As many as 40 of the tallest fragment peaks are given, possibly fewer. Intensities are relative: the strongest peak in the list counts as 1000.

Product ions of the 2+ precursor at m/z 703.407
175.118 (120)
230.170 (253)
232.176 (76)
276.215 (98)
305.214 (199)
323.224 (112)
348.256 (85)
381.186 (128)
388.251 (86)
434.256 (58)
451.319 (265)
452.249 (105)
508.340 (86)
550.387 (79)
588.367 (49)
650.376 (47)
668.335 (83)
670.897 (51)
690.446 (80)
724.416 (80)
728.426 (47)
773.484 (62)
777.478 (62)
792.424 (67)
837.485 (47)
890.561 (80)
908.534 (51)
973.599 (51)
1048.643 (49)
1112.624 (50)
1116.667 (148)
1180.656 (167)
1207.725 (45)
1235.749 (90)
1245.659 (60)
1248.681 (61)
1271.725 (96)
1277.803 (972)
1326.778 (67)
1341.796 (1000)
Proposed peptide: (+304.21)-M(+15.99)LSGM(+15.99)VK(+304.21)
Match confidence: strong, 90%
Close rivals: none found
Molecular formula: C48[13C]14H110N10[15N]4O17S2
Share of listed intensity explained: 18%
Bond coverage: 3 of 6
Protein's organism: Mus musculus
Neutral mass: 1404.799 Da
Ion assignments: cleaved tag (305.21), y1 (451.32), b1 (452.25), y2 (550.39), b3-CH4SO (588.37), y4-CH4SO (690.45), y5-CH4SO (777.48), b5-CH4SO (792.42), y6-CH4SO (890.56)

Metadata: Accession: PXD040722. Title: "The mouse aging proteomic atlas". The origin of the sample is Mus musculus. Experimental condition: strain: C57BL/6J; genotype: wild type; mixed in run: ages 6, 15, 24 and 30 months. Protein cleavage by trypsin. Data were collected on Orbitrap Fusion Lumos.